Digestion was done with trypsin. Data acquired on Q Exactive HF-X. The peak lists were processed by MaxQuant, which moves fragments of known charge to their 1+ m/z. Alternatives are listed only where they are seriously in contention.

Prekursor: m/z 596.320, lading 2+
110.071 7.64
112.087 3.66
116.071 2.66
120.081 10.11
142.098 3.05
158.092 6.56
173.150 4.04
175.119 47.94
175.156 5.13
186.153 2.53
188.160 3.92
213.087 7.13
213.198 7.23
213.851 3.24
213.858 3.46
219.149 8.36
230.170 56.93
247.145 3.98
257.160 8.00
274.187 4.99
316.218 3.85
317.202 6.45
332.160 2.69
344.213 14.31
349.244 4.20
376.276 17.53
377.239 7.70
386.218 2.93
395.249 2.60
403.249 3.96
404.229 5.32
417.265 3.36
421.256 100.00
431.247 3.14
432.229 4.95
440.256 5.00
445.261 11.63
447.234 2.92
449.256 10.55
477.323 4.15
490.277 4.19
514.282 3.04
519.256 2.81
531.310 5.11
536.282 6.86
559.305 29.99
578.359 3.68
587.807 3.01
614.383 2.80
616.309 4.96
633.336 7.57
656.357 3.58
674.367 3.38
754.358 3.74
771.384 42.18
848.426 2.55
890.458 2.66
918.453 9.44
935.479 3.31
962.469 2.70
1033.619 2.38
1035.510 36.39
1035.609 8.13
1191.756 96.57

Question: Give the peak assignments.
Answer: 175.119 [y1+] | 274.187 [y2+] | 421.256 [y3+] | 536.282 [y4+] | 633.336 [y5+] | 848.426 [y7+] | 344.213 [b1+] | 445.261 [b2+] | 559.305 [b3+] | 656.357 [b4+] | 771.384 [b5+] | 918.453 [b6+] | 158.092 [y1-NH3+] | 257.160 [y2-NH3+] | 404.229 [y3-NH3+] | 519.256 [y4-NH3+] | 616.309 [y5-NH3+] | 754.358 [b5-NH3+] | 316.218 [a1+] | 417.265 [a2+] | 531.310 [a3+] | 890.458 [a6+] | 587.807 [prec-NH3++] | 213.087 [int PN[+0.9840]] | 219.149 [int FV-CO] | 247.145 [int FV] | 112.087 [imm R-NH3] | 120.081 [imm F] | 230.170 [cleaved tag]

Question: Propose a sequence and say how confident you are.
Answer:
  [+229.1629]-NTNPN[+0.9840]FVR	0.99

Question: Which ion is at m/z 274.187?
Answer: m/z 274.187 is labelled y2+, which refers to the last 2 residues (VR), charge 1+.

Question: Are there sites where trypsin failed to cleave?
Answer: No, none.